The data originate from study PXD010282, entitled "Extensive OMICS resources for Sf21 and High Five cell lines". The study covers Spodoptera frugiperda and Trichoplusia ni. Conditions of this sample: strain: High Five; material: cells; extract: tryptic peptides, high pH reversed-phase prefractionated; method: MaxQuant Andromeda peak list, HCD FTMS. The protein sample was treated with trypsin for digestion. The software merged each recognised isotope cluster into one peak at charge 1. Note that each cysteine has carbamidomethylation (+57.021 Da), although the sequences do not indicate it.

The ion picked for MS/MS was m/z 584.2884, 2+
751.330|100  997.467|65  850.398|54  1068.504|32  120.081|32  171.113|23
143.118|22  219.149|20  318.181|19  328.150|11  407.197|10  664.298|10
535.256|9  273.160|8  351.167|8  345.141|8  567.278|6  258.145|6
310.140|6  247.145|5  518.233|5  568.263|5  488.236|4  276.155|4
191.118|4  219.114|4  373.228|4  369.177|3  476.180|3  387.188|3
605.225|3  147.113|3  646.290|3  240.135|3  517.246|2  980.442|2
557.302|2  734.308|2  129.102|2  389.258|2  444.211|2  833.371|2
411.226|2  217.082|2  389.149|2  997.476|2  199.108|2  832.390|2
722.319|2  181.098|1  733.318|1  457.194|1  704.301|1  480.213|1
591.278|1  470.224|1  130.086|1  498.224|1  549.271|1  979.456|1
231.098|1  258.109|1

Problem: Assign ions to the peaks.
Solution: 147.113: y1 +K, 276.155: y2 +E, 407.197: y3 +M, 535.256: y4 +Q, 664.298: y5 +E, 751.330: y6 +S, 850.398: y7 +V, 997.467: y8 +F, 1068.504: y9 +A, 171.113: b2 +VA, 318.181: b3 +F, 129.102: y1-H2O, 130.086: y1-NH3, 258.145: y2-H2O, 517.246: y4-H2O, 518.233: y4-NH3, 646.290: y5-H2O, 733.318: y6-H2O, 734.308: y6-NH3, 832.390: y7-H2O, 833.371: y7-NH3, 979.456: y8-H2O, 980.442: y8-NH3, 143.118: a2, 191.118: AF-CO internal, 217.082: SE internal, 219.114: AF internal, 219.149: FV-CO internal, 247.145: FV internal, 258.109: EQ internal, 345.141: SEQ internal, 389.149: EQM internal, 444.211: VSEQ internal, 476.180: SEQM internal, 120.081: immonium F

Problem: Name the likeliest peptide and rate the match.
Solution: VAFVSEQMEK
How sure: 99%

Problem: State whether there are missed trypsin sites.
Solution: Missed cleavages: none.

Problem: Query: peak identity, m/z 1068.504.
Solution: That peak, m/z 1068.504, is y9: the last 9 residues (AFVSEQMEK), charge 1+.

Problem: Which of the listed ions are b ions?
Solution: b2 and b3.

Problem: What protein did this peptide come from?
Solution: Prefoldin subunit 5-like (LOC113507712, A0A7E5X235, Trichoplusia ni), residues 117 to 126.